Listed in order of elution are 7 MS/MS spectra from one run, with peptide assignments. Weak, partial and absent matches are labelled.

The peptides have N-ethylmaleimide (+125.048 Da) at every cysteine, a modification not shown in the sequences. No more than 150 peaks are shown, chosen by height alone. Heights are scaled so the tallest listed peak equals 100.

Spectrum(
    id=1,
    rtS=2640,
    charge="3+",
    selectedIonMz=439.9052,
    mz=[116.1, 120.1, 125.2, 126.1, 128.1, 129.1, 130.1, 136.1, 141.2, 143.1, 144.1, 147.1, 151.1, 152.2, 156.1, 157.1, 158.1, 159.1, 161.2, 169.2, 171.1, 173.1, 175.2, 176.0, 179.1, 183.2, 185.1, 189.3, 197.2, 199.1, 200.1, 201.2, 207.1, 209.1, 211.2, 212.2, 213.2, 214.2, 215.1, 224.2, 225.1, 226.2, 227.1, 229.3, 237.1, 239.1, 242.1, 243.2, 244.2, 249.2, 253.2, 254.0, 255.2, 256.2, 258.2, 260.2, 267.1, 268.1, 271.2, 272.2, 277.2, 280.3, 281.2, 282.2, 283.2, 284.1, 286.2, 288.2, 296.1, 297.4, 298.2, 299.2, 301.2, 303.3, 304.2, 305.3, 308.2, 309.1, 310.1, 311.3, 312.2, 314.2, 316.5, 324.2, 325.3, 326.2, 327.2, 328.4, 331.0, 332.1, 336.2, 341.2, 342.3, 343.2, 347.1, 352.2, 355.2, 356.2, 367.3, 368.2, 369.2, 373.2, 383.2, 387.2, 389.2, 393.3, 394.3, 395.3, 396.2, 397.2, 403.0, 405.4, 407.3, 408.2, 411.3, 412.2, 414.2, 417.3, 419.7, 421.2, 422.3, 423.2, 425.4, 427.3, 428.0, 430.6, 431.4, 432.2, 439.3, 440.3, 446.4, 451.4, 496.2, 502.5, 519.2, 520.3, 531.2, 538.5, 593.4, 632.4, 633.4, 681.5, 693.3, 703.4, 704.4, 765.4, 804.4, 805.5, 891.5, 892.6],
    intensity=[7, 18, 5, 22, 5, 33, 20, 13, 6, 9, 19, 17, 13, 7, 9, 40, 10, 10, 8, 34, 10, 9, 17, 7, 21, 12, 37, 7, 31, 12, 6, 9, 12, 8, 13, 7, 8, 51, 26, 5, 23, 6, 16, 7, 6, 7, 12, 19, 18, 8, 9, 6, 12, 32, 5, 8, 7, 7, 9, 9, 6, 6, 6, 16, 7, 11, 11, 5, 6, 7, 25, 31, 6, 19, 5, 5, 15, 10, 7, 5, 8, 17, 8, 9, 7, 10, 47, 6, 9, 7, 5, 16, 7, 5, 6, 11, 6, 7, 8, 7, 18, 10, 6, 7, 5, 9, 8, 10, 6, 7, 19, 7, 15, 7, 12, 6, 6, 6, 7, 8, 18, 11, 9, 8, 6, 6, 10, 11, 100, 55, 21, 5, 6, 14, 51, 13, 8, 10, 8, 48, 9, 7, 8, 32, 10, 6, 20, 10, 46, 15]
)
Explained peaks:
| m/z | ion |
|---|---|
| 175.2 | y(1) |
| 303.3 | y(2) |
| 432.2 | y(3) |
| 519.2 | y(4) |
| 632.4 | y(5) |
| 703.4 | y(6) |
| 352.2 | y(6)^2+ |
| 804.4 | y(7) |
| 403.0 | y(7)^2+ |
| 891.5 | y(8) |
| 446.4 | y(8)^2+ |
| 538.5 | y(10)^2+ |
| 243.2 | b(2) |
| 314.2 | b(3) |
| 427.3 | b(4) |
| 157.1 | y(1)-18 |
| 144.1 | a(1) |
| 286.2 | a(3) or y(2)-17 |
| 520.3 | y(4) iso1 |
| 633.4 | y(5) iso1 |
| 704.4 | y(6) iso1 |
| 805.5 | y(7) iso1 |
| 892.6 | y(8) iso1 |
Best hit: (ac)-EAALSTALSEKR (85%)
Precursor error: +0.1 ppm; Explained intensity: 23%; Bond coverage: 10 of 11

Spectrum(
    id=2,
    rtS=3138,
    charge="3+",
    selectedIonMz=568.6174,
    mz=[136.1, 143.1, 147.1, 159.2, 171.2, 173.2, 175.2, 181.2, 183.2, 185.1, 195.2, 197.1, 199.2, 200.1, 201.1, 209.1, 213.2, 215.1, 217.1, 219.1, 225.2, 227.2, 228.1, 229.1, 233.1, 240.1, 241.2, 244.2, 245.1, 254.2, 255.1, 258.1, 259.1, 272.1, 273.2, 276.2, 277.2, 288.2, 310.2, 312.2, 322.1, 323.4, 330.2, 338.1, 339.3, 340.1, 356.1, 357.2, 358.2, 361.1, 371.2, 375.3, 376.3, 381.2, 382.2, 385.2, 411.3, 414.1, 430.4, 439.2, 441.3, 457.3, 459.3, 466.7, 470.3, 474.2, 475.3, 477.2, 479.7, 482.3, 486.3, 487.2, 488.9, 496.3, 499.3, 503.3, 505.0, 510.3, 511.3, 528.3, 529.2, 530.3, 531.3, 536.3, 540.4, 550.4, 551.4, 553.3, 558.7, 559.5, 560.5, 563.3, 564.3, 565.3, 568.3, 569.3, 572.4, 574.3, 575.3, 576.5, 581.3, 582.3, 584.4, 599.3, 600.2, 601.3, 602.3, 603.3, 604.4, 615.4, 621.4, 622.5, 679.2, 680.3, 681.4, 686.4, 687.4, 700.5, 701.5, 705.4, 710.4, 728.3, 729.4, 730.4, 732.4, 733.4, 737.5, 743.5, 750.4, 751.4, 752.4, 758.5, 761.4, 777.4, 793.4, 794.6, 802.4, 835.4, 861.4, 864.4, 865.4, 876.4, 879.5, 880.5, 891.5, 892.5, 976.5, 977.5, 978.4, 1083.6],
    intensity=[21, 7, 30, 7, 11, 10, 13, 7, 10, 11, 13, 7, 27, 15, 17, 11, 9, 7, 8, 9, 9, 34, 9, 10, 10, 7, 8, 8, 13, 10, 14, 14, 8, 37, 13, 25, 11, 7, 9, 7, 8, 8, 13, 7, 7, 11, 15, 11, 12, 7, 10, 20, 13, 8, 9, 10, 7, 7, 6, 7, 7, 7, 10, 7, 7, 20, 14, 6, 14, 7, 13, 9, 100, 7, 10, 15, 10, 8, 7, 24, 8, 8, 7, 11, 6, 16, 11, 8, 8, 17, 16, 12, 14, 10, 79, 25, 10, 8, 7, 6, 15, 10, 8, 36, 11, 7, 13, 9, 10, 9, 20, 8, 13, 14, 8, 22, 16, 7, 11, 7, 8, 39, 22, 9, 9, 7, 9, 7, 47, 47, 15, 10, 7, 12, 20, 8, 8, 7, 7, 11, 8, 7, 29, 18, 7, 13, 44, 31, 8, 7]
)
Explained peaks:
| m/z | ion |
|---|---|
| 147.1 | y(1) |
| 276.2 | y(2) |
| 375.3 | y(3) |
| 474.2 | y(4) |
| 621.4 | y(5) |
| 750.4 | y(6) |
| 879.5 | y(7) |
| 976.5 | y(8) |
| 488.9 | y(8)^2+ |
| 553.3 | y(9)^2+ |
| 171.2 | b(1) |
| 528.3 | b(4) |
| 599.3 | b(5) |
| 728.3 | b(6) |
| 1083.6 | b(9) |
| 258.1 | y(2)-18 |
| 358.2 | y(3)-17 |
| 457.3 | y(4)-17 |
| 604.4 | y(5)-17 |
| 732.4 | y(6)-18 |
| 861.4 | y(7)-18 |
| 381.2 | b(3)-18 |
| 510.3 | b(4)-18 |
| 581.3 | b(5)-18 |
| 143.1 | a(1) |
| 529.2 | b(4) iso1 |
| 600.2 | b(5) iso1 |
| 622.5 | y(5) iso1 |
| 729.4 | b(6) iso1 |
| 880.5 | y(7) iso1 |
| 977.5 | y(8) iso1 |
Best hit: (ac)-KVEEAEPEEFVVEK (90%)
Precursor error: +0.1 ppm; Explained intensity: 32%; Bond coverage: 11 of 13

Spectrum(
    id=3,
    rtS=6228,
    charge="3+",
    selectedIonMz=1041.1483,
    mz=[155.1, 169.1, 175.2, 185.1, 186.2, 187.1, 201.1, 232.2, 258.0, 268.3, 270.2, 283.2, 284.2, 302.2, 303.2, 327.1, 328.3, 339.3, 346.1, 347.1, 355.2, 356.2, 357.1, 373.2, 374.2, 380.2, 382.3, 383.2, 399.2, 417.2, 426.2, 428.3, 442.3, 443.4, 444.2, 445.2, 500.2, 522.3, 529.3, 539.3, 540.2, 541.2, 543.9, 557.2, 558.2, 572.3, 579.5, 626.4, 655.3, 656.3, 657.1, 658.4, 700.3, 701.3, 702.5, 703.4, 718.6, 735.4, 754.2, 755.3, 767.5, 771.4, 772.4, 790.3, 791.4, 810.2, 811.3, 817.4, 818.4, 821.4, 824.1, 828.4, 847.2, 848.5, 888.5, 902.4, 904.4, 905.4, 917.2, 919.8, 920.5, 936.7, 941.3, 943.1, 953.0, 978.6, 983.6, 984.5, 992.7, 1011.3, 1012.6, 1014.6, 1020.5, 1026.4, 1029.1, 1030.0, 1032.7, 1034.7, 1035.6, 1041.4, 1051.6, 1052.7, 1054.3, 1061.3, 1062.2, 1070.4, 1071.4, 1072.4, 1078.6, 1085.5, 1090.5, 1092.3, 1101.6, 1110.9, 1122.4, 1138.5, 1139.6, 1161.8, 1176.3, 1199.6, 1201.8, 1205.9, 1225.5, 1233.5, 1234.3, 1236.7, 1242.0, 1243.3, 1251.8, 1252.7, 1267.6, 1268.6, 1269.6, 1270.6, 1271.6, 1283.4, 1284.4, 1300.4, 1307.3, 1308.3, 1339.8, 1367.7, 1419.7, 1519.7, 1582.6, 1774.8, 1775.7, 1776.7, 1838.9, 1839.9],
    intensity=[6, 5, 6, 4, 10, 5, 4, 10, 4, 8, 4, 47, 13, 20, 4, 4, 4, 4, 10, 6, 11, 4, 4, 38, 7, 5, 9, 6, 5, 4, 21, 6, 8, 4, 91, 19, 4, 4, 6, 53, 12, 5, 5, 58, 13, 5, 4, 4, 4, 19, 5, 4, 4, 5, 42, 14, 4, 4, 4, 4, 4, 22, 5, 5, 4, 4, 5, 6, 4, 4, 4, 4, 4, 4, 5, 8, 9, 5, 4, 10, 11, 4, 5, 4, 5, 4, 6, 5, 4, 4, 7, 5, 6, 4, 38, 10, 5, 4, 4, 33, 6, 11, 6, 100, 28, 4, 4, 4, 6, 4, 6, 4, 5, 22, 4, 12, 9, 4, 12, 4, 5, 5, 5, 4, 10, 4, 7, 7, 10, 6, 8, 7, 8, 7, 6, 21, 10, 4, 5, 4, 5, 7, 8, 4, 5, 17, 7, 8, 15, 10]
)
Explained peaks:
| m/z | ion |
|---|---|
| 175.2 | y(1) |
| 232.2 | y(2) |
| 442.3 | y(4) |
| 539.3 | y(5) |
| 702.5 | y(6) |
| 817.4 | y(7) |
| 904.4 | y(8) |
| 1051.6 | y(9) |
| 1138.5 | y(10) |
| 1267.6 | y(11) |
| 1838.9 | y(15) |
| 919.8 | y(15)^2+ |
| 1012.6 | y(17)^2+ |
| 1061.3 | y(18)^2+ |
| 1110.9 | y(19)^2+ |
| 1176.3 | y(20)^2+ |
| 1339.8 | y(23)^2+ |
| 302.2 | b(3) |
| 373.2 | b(4) |
| 444.2 | b(5) |
| 557.2 | b(6) |
| 656.3 | b(7) |
| 771.4 | b(8) |
| 902.4 | b(9) |
| 169.1 | b(2)-18 |
| 355.2 | b(4)-18 |
| 426.2 | b(5)-18 |
| 1283.4 | y(22)^2+ or b(23)-18^2+ |
| 356.2 | b(4)-18 iso1 |
| 374.2 | b(4) iso1 |
| 445.2 | b(5) iso1 |
| 540.2 | y(5) iso1 |
| 558.2 | b(6) iso1 |
| 657.1 | b(7) iso1 |
| 703.4 | y(6) iso1 |
| 772.4 | b(8) iso1 |
| 905.4 | y(8) iso1 |
| 1139.6 | y(10) iso1 |
| 1268.6 | y(11) iso1 |
| 1839.9 | y(15) iso1 |
Best hit: (ac)-SGDAAIVDMVPGKPM(ox)CVESFSDYPPLGR (90%)
Precursor error: -0.4 ppm; Explained intensity: 51%; Bond coverage: 20 of 27

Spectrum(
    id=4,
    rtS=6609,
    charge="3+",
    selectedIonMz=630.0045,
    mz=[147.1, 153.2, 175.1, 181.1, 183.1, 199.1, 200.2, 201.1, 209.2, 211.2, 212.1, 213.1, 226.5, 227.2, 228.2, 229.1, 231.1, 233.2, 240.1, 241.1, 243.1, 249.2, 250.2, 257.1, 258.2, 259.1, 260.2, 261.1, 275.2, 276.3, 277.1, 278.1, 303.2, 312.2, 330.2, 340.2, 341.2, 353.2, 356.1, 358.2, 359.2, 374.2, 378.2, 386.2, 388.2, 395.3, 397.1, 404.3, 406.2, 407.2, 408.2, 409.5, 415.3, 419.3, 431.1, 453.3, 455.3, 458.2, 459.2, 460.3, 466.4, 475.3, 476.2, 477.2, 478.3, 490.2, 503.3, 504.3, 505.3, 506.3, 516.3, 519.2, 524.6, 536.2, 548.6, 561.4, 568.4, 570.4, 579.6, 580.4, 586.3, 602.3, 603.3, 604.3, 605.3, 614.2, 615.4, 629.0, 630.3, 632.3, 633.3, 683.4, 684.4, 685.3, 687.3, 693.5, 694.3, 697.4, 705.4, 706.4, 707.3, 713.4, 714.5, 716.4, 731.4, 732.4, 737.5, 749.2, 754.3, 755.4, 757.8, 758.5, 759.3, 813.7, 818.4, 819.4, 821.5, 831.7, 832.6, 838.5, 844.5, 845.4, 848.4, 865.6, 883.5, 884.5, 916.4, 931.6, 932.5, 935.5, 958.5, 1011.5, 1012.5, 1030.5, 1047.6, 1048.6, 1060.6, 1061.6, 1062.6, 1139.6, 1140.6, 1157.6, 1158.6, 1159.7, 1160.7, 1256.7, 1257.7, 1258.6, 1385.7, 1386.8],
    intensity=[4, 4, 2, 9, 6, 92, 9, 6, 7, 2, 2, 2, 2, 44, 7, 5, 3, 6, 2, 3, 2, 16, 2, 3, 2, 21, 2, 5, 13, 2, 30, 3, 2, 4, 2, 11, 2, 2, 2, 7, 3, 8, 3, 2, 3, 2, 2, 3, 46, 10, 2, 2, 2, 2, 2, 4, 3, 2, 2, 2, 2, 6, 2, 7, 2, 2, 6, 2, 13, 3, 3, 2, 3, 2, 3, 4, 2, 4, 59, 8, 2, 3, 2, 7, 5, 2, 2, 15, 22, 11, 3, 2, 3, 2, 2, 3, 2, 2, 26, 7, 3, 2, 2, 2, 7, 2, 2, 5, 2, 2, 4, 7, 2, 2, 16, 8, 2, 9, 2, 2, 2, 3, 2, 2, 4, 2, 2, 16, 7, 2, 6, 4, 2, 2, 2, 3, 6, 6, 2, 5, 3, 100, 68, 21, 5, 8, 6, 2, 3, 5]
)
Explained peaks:
| m/z | ion |
|---|---|
| 147.1 | y(1) |
| 275.2 | y(2) |
| 404.3 | y(3) |
| 475.3 | y(4) |
| 604.3 | y(5) |
| 705.4 | y(6) |
| 818.4 | y(7) |
| 931.6 | y(8) |
| 466.4 | y(8)^2+ |
| 1060.6 | y(9) |
| 1157.6 | y(10) |
| 579.6 | y(10)^2+ |
| 1256.7 | y(11) |
| 1385.7 | y(12) |
| 831.7 | y(14)^2+ |
| 227.2 | b(2) |
| 374.2 | b(3) |
| 503.3 | b(4) |
| 632.3 | b(5) |
| 731.4 | b(6) |
| 687.3 | y(6)-18 |
| 209.2 | b(2)-18 |
| 614.2 | b(5)-18 |
| 199.1 | a(2) |
| 504.3 | b(4) iso1 |
| 633.3 | b(5) iso1 |
| 706.4 | y(6) iso1 |
| 732.4 | b(6) iso1 |
| 819.4 | y(7) iso1 |
| 932.5 | y(8) iso1 |
| 1158.6 | y(10) iso1 |
| 1257.7 | y(11) iso1 |
Best hit: (ac)-ALFEEVPELLTEAEKK (75%)

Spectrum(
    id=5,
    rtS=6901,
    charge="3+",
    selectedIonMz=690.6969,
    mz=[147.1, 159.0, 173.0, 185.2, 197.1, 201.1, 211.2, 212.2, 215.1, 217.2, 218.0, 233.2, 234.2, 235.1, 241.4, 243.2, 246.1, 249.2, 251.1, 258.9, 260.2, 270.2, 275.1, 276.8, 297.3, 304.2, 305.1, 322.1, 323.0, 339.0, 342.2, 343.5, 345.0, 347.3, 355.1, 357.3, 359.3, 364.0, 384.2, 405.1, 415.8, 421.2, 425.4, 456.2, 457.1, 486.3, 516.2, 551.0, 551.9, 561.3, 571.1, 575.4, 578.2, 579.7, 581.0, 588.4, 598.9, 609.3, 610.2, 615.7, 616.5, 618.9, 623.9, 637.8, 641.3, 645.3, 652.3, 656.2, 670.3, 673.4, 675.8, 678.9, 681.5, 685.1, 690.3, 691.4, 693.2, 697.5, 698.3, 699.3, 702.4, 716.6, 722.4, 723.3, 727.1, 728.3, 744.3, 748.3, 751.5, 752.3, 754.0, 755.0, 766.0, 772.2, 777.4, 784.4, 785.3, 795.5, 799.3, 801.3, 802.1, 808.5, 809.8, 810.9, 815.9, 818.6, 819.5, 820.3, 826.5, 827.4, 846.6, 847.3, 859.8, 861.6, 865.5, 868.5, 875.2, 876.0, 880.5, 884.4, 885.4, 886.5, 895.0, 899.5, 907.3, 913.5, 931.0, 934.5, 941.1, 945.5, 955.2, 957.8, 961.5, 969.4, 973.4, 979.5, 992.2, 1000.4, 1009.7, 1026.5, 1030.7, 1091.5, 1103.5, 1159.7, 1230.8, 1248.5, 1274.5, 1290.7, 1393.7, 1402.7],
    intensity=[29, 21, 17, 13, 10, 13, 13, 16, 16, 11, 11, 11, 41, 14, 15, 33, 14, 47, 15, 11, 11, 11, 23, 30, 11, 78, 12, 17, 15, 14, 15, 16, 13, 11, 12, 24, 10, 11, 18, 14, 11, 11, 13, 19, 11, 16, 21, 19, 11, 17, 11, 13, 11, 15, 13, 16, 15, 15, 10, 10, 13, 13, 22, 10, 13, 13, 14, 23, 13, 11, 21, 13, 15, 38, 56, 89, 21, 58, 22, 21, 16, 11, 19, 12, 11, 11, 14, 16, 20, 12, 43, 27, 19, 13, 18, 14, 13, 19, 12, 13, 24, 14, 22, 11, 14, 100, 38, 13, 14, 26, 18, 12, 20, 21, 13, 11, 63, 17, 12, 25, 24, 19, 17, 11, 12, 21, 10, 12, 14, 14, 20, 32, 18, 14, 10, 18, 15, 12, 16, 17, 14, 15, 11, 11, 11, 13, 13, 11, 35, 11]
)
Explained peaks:
| m/z | ion |
|---|---|
| 147.1 | y(1) |
| 275.1 | y(2) |
| 1030.7 | y(9) |
| 766.0 | y(14)^2+ |
| 809.8 | y(15)^2+ |
| 249.2 | b(2) |
| 1393.7 | b(13) |
| 697.5 | b(13)^2+ |
| 961.5 | b(18)^2+ or y(18)^2+ |
Best hit: M(ox)TTTSSVEGKQNLVIMGKK selected as M+2 (45%)

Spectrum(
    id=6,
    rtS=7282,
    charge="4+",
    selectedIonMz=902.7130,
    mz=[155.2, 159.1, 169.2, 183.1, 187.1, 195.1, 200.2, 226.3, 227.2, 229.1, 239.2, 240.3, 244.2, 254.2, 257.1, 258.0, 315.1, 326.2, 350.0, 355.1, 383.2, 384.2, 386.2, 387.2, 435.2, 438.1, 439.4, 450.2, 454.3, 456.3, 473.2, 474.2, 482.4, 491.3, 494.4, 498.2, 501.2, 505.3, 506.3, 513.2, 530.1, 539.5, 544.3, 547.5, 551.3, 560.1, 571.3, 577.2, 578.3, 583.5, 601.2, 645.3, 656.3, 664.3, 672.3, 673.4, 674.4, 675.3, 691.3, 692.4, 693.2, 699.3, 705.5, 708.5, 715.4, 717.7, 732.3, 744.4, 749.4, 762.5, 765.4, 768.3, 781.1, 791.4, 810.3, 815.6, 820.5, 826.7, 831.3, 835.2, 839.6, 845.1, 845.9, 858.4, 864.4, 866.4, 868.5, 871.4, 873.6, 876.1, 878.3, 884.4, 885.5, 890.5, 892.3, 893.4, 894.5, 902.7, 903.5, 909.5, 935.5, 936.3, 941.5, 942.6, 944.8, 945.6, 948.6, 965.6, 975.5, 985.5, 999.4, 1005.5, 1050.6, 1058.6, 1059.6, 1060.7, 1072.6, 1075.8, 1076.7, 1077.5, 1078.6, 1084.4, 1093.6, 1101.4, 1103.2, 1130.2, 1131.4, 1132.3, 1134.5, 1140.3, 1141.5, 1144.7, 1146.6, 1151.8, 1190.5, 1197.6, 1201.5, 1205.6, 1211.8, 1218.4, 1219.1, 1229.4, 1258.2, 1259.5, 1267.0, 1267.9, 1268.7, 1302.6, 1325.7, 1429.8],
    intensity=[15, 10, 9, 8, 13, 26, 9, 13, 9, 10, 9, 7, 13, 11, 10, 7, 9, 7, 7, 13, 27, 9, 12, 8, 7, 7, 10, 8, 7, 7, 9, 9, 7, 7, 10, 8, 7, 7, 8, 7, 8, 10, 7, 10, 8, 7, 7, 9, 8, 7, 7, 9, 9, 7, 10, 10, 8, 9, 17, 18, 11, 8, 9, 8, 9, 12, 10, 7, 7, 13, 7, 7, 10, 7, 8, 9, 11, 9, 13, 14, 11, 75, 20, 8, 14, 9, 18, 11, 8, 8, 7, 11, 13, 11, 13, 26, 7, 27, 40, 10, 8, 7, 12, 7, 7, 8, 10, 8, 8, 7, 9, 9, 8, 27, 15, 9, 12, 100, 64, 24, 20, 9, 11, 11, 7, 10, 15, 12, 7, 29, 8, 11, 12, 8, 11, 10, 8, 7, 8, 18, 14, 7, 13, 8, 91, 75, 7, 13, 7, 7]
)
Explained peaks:
| m/z | ion |
|---|---|
| 450.2 | y(3) |
| 815.6 | y(6) |
| 1072.6 | y(8) |
| 1201.5 | y(9) |
| 1075.8 | y(18)^2+ |
| 1218.4 | y(21)^2+ |
| 1267.0 | y(22)^2+ |
| 845.1 | y(22)^3+ |
| 257.1 | b(2) |
| 505.3 | b(4) |
| 691.3 | b(6) |
| 762.5 | b(7) |
| 1005.5 | b(9) |
| 864.4 | b(17)^2+ |
| 239.2 | b(2)-18 |
| 386.2 | b(3)-18 |
| 544.3 | b(5)-18 |
| 744.4 | b(7)-18 |
| 229.1 | a(2) |
| 1140.3 | y(19)^2+ or b(22)^2+ |
Best hit: (ac)-ITFTGEADQAPGVEPGDIVLLLQEKEHEVFQR (70%)

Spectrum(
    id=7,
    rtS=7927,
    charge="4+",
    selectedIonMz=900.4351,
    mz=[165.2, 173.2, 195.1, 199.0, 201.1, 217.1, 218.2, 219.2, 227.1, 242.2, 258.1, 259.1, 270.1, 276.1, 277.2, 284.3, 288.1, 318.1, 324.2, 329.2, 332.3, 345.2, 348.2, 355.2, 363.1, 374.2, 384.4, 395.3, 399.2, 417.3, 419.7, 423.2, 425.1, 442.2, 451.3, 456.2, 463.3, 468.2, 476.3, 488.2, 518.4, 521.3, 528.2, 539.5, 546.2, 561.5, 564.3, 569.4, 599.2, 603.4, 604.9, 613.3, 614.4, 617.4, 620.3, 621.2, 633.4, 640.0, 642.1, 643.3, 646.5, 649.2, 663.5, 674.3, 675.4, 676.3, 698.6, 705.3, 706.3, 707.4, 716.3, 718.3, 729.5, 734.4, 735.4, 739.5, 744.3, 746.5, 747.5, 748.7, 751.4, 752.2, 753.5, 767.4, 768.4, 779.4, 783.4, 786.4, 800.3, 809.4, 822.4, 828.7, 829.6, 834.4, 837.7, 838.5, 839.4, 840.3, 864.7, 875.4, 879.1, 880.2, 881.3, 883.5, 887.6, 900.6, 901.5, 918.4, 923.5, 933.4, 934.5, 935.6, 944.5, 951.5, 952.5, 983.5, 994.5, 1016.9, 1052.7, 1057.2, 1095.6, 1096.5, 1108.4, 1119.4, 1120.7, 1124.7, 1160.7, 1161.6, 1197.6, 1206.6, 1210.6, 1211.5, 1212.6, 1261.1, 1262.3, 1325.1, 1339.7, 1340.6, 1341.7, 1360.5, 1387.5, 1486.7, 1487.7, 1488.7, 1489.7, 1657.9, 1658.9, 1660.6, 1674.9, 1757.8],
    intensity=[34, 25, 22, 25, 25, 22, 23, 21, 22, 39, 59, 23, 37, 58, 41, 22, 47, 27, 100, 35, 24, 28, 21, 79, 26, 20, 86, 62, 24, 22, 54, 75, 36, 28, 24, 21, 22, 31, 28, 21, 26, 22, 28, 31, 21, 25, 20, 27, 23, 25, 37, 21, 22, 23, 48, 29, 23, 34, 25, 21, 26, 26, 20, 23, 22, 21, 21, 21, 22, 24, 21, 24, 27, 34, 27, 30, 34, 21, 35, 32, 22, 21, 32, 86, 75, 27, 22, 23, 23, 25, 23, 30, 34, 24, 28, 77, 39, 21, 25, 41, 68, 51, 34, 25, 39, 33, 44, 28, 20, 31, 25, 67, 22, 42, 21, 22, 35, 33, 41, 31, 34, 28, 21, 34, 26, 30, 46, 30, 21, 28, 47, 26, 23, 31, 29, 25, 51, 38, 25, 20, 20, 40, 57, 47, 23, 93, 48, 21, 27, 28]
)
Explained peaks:
| m/z | ion |
|---|---|
| 218.2 | y(2) |
| 355.2 | y(3) |
| 468.2 | y(4) |
| 539.5 | y(5) |
| 1096.5 | y(9) |
| 1340.6 | y(11) |
| 1487.7 | y(12) |
| 1657.9 | y(14) |
| 829.6 | y(14)^2+ |
| 879.1 | y(15)^2+ |
| 935.6 | y(16)^2+ |
| 1016.9 | y(17)^2+ |
| 1052.7 | y(18)^2+ |
| 1160.7 | y(20)^2+ |
| 1261.1 | y(22)^2+ |
| 276.1 | b(2) |
| 363.1 | b(3) |
| 521.3 | b(5) |
| 620.3 | b(6) |
| 838.5 | b(8) |
| 951.5 | b(9) |
| 1360.5 | b(25)^2+ |
| 258.1 | b(2)-18 |
| 345.2 | b(3)-18 |
| 933.4 | b(9)-18 |
| 923.5 | a(9) |
| 384.4 | y(6)^2+ or b(7)^2+ |
| 767.4 | y(6) or b(7) |
| 839.4 | b(8) iso1 |
| 952.5 | b(9) iso1 |
| 1341.7 | y(11) iso1 |
| 1488.7 | y(12) iso1 |
| 1658.9 | y(14) iso1 |
Best hit: FQSSAVM(ox)ALQEASEAYLVGLFEDTN(deam)LCAIHAK (65%)

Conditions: The study covers Homo sapiens and Mus musculus. Enzyme: trypsin. The mass spectrometer used was Orbitrap Fusion Lumos, with HCD as the fragmentation method. Fragments were measured at unit resolution, so match them within 0.5 m/z.